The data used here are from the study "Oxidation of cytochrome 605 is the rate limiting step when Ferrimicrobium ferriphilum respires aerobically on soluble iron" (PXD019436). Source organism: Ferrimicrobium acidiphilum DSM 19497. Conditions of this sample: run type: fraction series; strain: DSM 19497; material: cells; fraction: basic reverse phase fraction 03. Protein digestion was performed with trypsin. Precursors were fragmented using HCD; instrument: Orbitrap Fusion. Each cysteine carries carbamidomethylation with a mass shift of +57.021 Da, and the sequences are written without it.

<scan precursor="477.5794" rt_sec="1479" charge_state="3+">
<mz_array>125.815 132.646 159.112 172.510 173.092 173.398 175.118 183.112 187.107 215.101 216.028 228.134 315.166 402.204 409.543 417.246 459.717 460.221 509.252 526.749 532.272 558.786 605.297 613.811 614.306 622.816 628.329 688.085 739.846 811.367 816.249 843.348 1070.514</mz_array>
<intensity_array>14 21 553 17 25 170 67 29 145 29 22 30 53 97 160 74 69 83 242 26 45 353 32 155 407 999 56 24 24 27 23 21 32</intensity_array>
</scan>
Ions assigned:
159.112 → a2
175.118 → y1
187.107 → b2
215.101 → int(VD)
228.134 → int(VQ)
315.166 → b3
402.204 → y6 2+
417.246 → y3
459.717 → y7 2+
509.252 → y8 2+
532.272 → y4
558.786 → y9 2+
613.811 → y10-H2O 2+
614.306 → y10-NH3 2+
622.816 → y10 2+
628.329 → b6
Suggested sequence: SVQVVDRDDLER
P(correct): 99%
Other candidates: none
Modifications: none
Matched intensity: 82%
Taxon: Ferrimicrobium acidiphilum
Observed mass: 1429.716 Da